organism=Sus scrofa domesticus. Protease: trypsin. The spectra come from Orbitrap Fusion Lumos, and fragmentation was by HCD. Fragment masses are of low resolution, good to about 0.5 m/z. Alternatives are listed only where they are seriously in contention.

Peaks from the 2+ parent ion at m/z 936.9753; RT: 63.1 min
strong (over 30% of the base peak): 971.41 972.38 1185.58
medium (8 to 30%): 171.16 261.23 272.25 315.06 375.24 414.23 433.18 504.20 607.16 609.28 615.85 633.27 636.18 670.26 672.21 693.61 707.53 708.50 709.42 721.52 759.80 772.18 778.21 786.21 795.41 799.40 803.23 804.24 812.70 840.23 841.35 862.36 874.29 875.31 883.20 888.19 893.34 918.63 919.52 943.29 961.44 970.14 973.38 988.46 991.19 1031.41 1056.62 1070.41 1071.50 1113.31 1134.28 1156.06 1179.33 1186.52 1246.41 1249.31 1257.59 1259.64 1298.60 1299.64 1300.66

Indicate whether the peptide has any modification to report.
Yes, it carries a heavy SILAC label on R16.

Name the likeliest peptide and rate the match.
MENAELDVPIQSIFTR(+10) (confidence 0.99)

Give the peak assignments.
433.18 y3, 633.27 y5, 670.26 b6-H2O, 786.21 b7-NH3, 803.23 b7, 874.29 y7 or a8, 971.41 y8, 972.38 y8 13C, 1070.41 y9, 1185.58 y10, 1186.52 y10 13C, 1298.60 y11, 1299.64 y11 13C

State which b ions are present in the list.
b7.

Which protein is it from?
Thrombospondin-1 (THBS1, A0A8D1EM25), residues 294 to 309 (shared; other genes: 2).

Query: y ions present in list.
y3, y5, y8, y9, y10 and y11.

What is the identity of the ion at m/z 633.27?
The peak at m/z 633.27 is y5: the last 5 residues (SIFTR), charge 1+.